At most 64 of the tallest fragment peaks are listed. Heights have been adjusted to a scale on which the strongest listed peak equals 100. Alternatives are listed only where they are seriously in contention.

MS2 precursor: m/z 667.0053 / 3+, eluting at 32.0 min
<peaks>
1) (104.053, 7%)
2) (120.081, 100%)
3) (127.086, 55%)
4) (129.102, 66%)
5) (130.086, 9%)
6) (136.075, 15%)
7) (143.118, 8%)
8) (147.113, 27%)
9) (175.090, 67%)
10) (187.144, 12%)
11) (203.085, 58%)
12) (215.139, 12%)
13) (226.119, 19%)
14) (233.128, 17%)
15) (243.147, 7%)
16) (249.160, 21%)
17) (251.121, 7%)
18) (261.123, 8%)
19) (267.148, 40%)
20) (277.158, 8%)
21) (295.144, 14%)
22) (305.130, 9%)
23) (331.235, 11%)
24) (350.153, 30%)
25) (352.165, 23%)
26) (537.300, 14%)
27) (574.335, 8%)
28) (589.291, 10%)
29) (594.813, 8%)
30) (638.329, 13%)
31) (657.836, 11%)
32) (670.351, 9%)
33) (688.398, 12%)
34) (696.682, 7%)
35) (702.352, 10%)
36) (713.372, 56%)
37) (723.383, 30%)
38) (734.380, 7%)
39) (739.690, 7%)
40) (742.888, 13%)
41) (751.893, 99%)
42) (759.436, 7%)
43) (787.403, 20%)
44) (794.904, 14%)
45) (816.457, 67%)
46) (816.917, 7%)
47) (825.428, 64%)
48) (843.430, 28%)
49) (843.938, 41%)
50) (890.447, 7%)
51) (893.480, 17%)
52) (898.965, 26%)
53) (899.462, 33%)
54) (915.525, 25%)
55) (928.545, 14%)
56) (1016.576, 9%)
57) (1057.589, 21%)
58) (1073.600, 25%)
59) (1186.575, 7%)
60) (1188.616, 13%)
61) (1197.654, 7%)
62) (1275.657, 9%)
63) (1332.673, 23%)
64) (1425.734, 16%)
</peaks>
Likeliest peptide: AMFFGLGSDGTVGANKDAIK, firm, 99%
Mods: none
Elemental formula: C88H139N23O28S
Calculated mass: 1997.9881 Da
Mass error: +3.0 ppm
Cleavages seen: 15 of 19
Protein: Pyruvate flavodoxin/ferredoxin oxidoreductase domain protein (Amuc_0799, B2UQ98)
Protein positions: 433-452
Species: Akkermansia muciniphila
Matched peaks:
<peaks>
1) (104.053, 7%) = Imm-M
2) (120.081, 100%) = Imm-F
3) (127.086, 55%) = unassigned
4) (129.102, 66%) = y1-H2O+
5) (130.086, 9%) = y1-NH3+
6) (136.075, 15%) = unassigned
7) (143.118, 8%) = unassigned
8) (147.113, 27%) = y1+
9) (175.090, 67%) = a2+
10) (187.144, 12%) = unassigned
11) (203.085, 58%) = b2+
12) (215.139, 12%) = unassigned
13) (226.119, 19%) = unassigned
14) (233.128, 17%) = unassigned
15) (243.147, 7%) = int(NK)
16) (249.160, 21%) = unassigned
17) (251.121, 7%) = unassigned
18) (261.123, 8%) = unassigned
19) (267.148, 40%) = int(FF-CO)
20) (277.158, 8%) = unassigned
21) (295.144, 14%) = int(FF)
22) (305.130, 9%) = unassigned
23) (331.235, 11%) = y3+
24) (350.153, 30%) = b3+
25) (352.165, 23%) = int(FFG)
26) (537.300, 14%) = y11++
27) (574.335, 8%) = unassigned
28) (589.291, 10%) = unassigned
29) (594.813, 8%) = y12++
30) (638.329, 13%) = y13++
31) (657.836, 11%) = y14-H2O++
32) (670.351, 9%) = unassigned
33) (688.398, 12%) = y6+
34) (696.682, 7%) = unassigned
35) (702.352, 10%) = unassigned
36) (713.372, 56%) = unassigned
37) (723.383, 30%) = y15++
38) (734.380, 7%) = unassigned
39) (739.690, 7%) = unassigned
40) (742.888, 13%) = y16-H2O++
41) (751.893, 99%) = y16++
42) (759.436, 7%) = y7+
43) (787.403, 20%) = unassigned
44) (794.904, 14%) = unassigned
45) (816.457, 67%) = y8+
46) (816.917, 7%) = y17-NH3++
47) (825.428, 64%) = y17++
48) (843.430, 28%) = unassigned
49) (843.938, 41%) = unassigned
50) (890.447, 7%) = y18-NH3++
51) (893.480, 17%) = unassigned
52) (898.965, 26%) = y18++
53) (899.462, 33%) = y18++ 13C
54) (915.525, 25%) = y9+
55) (928.545, 14%) = unassigned
56) (1016.576, 9%) = y10+
57) (1057.589, 21%) = unassigned
58) (1073.600, 25%) = y11+
59) (1186.575, 7%) = unassigned
60) (1188.616, 13%) = y12+
61) (1197.654, 7%) = unassigned
62) (1275.657, 9%) = y13+
63) (1332.673, 23%) = y14+
64) (1425.734, 16%) = unassigned
</peaks>

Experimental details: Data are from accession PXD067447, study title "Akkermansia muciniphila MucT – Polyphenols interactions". The sample analysed here came from Akkermansia muciniphila ATCC BAA-835. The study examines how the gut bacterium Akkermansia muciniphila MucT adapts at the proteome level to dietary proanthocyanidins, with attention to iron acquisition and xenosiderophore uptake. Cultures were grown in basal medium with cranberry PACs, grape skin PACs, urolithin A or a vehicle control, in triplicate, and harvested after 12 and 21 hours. Sample details: strain: MucT (ATCC BAA-835); material: cells; medium: basal medium; treatment: vehicle control; time: 12 h. The proteins underwent trypsin digestion. MS/MS on Orbitrap Exploris 480, fragmentation by HCD.